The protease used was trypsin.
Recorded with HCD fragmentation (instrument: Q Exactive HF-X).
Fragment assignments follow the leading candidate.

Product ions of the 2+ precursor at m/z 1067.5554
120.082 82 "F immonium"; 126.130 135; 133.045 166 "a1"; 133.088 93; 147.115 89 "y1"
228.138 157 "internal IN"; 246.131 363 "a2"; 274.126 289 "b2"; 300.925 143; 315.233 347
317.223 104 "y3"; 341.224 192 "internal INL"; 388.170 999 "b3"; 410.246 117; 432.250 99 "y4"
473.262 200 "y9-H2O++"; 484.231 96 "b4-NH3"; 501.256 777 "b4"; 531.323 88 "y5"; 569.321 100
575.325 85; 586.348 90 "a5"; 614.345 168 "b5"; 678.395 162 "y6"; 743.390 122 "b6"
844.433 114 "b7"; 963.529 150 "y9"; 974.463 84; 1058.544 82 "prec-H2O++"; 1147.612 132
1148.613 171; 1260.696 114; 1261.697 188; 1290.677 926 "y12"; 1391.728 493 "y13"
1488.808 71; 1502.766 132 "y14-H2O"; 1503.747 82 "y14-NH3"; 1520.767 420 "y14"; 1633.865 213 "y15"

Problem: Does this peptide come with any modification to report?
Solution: Yep: carbamidomethylation on C1.

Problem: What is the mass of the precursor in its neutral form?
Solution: 2133.096 Da, the result of (m/z minus 1.00728) times 2.

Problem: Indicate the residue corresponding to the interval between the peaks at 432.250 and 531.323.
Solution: The separation is 99.073, consistent with valine (V) at residue mass 99.068.

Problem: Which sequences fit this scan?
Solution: C[Carbamidomethyl]INLLETPTEGEVFVDGIK
P(correct): 0.99

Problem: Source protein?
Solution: Methionine ABC transporter ATP-binding protein (CNY62_04400, A0A1D2L3V2, Brochothrix thermosphacta), residues 50 to 68; it is shared, with other genes numbering 1.

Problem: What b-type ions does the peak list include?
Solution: b2, b3, b4, b5, b6 and b7.